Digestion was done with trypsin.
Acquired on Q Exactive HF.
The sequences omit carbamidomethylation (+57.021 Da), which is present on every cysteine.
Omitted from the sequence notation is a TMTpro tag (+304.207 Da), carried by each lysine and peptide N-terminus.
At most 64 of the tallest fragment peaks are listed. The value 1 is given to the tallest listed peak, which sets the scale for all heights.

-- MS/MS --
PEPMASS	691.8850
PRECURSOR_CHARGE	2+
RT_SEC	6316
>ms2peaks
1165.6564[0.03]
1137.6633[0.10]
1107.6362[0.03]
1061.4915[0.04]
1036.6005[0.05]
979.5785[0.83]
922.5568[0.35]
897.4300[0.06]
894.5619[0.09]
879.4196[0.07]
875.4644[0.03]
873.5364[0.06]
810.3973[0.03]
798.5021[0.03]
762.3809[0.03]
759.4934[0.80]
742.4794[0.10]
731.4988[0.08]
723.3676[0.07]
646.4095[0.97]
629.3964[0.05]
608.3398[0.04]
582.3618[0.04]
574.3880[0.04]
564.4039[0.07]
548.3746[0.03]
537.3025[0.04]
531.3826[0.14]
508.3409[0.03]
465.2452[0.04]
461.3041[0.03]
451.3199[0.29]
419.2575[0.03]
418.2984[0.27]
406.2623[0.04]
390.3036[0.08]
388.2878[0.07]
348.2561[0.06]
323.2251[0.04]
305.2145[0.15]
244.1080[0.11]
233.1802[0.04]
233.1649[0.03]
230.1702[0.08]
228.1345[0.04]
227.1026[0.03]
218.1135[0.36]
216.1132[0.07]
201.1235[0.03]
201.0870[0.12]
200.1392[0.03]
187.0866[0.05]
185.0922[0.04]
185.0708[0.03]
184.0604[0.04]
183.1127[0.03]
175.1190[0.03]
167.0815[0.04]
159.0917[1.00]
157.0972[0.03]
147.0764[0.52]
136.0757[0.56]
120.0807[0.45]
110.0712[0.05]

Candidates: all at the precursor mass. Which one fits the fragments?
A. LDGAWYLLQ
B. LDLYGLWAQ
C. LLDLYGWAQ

C (LLDLYGWAQ). The number of matched b and y ions is 2 for A, 6 for B and 9 for C.

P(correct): 0.99
Fragment ions: 147.0764 [y1], 218.1135 [y2], 418.2984 [b1], 531.3826 [b2], 646.4095 [b3], 759.4934 [b4], 922.5568 [b5], 979.5785 [b6], 1165.6564 [b7], 201.0870 [y2-NH3], 390.3036 [a1], 731.4988 [a4], 894.5619 [a5], 1137.6633 [a7], 216.1132 [int. GW-CO], 244.1080 [int. GW], 136.0757 [imm. Y], 159.0917 [imm. W], 305.2145 [tag ion]